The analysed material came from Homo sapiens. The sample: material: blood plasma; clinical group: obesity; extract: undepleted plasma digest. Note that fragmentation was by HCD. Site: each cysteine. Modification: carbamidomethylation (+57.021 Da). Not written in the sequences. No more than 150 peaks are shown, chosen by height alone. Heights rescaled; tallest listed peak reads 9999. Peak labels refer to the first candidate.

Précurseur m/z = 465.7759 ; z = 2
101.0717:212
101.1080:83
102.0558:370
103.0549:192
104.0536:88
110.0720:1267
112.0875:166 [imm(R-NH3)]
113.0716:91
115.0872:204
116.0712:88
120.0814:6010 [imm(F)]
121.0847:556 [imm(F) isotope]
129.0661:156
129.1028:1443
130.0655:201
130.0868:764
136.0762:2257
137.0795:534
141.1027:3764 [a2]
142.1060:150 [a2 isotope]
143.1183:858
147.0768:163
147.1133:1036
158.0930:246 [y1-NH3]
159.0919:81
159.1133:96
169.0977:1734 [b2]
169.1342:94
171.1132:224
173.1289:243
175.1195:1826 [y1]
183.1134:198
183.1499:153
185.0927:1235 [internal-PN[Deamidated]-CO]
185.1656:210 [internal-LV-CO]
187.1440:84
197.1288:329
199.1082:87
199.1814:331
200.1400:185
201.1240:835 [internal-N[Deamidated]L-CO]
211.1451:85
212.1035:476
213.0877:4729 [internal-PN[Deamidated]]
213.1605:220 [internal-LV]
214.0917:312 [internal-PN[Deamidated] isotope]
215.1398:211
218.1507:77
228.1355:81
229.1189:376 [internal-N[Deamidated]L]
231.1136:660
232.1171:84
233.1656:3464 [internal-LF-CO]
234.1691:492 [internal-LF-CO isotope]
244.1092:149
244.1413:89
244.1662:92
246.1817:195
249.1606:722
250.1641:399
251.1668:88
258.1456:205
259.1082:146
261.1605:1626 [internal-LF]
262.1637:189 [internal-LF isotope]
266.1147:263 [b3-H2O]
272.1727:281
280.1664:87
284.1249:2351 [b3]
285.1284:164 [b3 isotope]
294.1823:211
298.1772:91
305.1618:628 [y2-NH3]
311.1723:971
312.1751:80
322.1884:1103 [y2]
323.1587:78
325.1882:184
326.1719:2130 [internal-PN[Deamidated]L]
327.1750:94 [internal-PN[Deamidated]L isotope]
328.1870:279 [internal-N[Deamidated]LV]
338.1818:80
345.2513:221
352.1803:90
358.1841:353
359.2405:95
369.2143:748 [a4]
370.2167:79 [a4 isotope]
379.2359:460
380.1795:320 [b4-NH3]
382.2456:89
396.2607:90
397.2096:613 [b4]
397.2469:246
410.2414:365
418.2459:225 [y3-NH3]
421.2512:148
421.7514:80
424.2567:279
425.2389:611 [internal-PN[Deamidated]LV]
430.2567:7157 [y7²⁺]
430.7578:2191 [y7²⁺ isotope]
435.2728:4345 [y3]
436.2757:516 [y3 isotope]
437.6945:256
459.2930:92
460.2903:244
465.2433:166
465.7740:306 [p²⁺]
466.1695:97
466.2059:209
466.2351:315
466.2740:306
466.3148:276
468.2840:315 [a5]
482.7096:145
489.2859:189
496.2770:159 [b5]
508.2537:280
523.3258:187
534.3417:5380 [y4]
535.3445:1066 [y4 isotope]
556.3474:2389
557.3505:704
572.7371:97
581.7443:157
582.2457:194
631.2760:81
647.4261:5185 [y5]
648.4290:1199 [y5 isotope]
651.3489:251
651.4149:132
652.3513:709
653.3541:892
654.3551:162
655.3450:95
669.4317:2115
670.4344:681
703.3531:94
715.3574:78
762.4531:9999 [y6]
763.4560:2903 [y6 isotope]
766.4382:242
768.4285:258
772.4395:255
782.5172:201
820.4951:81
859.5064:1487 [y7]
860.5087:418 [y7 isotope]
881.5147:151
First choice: APN[Deamidated]LVLFR - very strong, 99%
Theoretical neutral mass: 929.5335 Da | Precursor error: +4.1 ppm | Cleavages seen: 7 of 7 | Neutral mass: 929.537 Da | Order taken from the database: none